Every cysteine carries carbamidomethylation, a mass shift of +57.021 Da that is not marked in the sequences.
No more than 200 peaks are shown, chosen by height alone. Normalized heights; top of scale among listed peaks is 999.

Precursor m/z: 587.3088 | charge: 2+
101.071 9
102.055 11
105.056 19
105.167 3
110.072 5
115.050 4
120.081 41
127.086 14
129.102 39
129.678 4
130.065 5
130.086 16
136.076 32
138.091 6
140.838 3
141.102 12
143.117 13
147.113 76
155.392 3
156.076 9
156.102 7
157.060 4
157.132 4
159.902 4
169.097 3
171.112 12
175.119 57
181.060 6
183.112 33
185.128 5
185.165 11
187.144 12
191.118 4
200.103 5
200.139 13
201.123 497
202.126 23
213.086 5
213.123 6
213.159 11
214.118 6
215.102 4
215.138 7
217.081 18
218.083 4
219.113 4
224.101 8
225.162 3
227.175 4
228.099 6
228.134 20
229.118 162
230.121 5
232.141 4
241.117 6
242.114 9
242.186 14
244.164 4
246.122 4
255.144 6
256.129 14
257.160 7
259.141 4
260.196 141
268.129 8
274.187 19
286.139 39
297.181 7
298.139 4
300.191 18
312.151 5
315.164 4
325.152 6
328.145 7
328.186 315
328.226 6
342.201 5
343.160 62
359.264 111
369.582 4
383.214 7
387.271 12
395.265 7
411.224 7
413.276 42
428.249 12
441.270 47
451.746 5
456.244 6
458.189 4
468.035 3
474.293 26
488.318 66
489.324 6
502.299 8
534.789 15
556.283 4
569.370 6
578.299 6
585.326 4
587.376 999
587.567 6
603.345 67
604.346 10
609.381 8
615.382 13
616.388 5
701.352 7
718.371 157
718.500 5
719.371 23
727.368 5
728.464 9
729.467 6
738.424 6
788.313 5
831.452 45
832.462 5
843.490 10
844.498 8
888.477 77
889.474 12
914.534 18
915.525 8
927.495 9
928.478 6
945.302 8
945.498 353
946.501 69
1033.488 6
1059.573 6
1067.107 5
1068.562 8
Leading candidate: DLGGLDDTIVR [secure]
Mods: none | Chemical formula: C49H84N14O19 | Theoretical neutral mass: 1172.6037 Da | Error: -0.6 ppm | Bonds covered: 9 of 10 | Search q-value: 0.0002 | Order taken from the database: D1-L2
Peak assignments:
* 115.050 = int. GG
* 143.117 = int. LG-CO
* 171.112 = int. LG
* 175.119 = y1
* 185.165 = int. IV-CO
* 187.144 = int. TI-CO
* 201.123 = a2
* 202.126 = a2 isotope
* 213.159 = int. IV
* 215.138 = int. TI
* 217.081 = int. DT
* 218.083 = int. DT isotope
* 228.134 = int. LGG
* 229.118 = b2
* 230.121 = b2 isotope
* 257.160 = y2-NH3
* 268.129 = b3-H2O
* 274.187 = y2
* 286.139 = b3
* 315.164 = a4
* 325.152 = b4-H2O
* 343.160 = b4
* 387.271 = y3
* 428.249 = a5
* 456.244 = b5
* 488.318 = y4
* 489.324 = y4 isotope
* 578.299 = parent-H2O 2+
* 603.345 = y5
* 604.346 = y5 isotope
* 718.371 = y6
* 719.371 = y6 isotope
* 831.452 = y7
* 832.462 = y7 isotope
* 888.477 = y8
* 889.474 = y8 isotope
* 927.495 = y9-H2O
* 928.478 = y9-NH3
* 945.498 = y9
* 946.501 = y9 isotope

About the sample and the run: Sample species: Marchantia polymorpha. Experimental condition: run type: fraction series; material: thallus with rhizoids; pooled conditions: Tak-1, Tak-2, Mpfer-1, Mpmri-1; extract: strong cation exchange fractionation; fraction: SCX fraction 5. The proteins were cleaved with trypsin. Spectra were acquired by HCD fragmentation; the instrument was Q Exactive Plus.